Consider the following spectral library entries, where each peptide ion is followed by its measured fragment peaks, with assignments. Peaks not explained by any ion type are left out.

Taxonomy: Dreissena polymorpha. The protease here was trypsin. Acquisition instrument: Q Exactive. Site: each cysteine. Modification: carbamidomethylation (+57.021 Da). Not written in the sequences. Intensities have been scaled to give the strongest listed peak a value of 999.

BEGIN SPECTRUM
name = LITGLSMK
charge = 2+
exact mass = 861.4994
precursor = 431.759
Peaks
84.0814 [70] [Imm-K-NH3] 86.0969 [999] [Imm-L/I] 129.1022 [117] [y(1)-H2O] 130.0866 [37] [y(1)-NH3] 147.1130 [94] [y(1)]
159.0773 [18] [internal-TG] 199.1804 [456] [a(2)] 215.1382 [18] [internal-IT] 227.1751 [64] [b(2)] 254.1494 [66] [internal-ITG-H2O]
258.1451 [21] [internal-GLS] 272.1592 [49] [internal-ITG] 278.1534 [75] [y(2)] 359.1926 [29] [internal-TGLS] 365.1845 [85] [y(3)]
478.2676 [22] [y(4)] 535.2889 [49] [y(5)] 618.3334 [23] [y(6)-H2O] 636.3380 [280] [y(6)] 749.4213 [24] [y(7)]
END SPECTRUM
Estimated probability: 0.99

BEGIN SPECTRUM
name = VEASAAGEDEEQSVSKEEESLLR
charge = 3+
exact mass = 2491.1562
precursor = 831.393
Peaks
175.1191 [373] [y(1)] 201.1235 [776] [a(2)] 229.1183 [999] [b(2)] 245.0767 [103] [internal-ED] 300.1551 [262] [b(3)]
369.1792 [102] [b(4)-H2O] 488.3169 [103] [y(4)] 511.2528 [112] [b(6)-H2O] 617.3538 [191] [y(5)] 746.4006 [228] [y(6)]
822.9123 [207] [y(14)-H2O++] 823.3948 [221] [y(14)-NH3++] 875.4433 [371] [y(7)] 889.4213 [111] [y(15)++] 982.4556 [738] [y(17)++]
1003.5342 [276] [y(8)] 1017.9753 [555] [y(18)++] 1053.4937 [238] [y(19)++] 1053.9935 [370] [y(19)++ isotope] 1090.5793 [878] [y(9)]
1097.0219 [225] [y(20)++] 1123.5352 [197] [y(21)-H2O++] 1132.5254 [318] [y(21)++] 1189.6539 [171] [y(10)] 1276.6840 [432] [y(11)]
1404.7334 [257] [y(12)]
END SPECTRUM
Estimated probability: 0.99

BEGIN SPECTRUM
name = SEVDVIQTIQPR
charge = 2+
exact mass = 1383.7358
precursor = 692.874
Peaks
101.0710 [132] [Imm-Q] 175.1189 [329] [y(1)] 185.1644 [125] [internal-VI-CO] 187.1076 [106] [internal-VD-CO] 189.0867 [364] [a(2)]
213.1600 [109] [internal-VI] 215.1027 [110] [internal-VD] 217.0815 [999] [b(2)] 255.1442 [140] [y(2)-NH3] 272.1713 [573] [y(2)]
314.1714 [141] [internal-VDV] 316.1486 [136] [b(3)] 400.2304 [235] [y(3)] 413.1649 [159] [b(4)-H2O] 431.1755 [354] [b(4)]
614.3618 [390] [y(5)] 742.4191 [709] [y(6)] 855.5051 [862] [y(7)] 954.5729 [252] [y(8)] 1069.5977 [436] [y(9)]
1168.6677 [140] [y(10)]
END SPECTRUM
Estimated probability: 0.99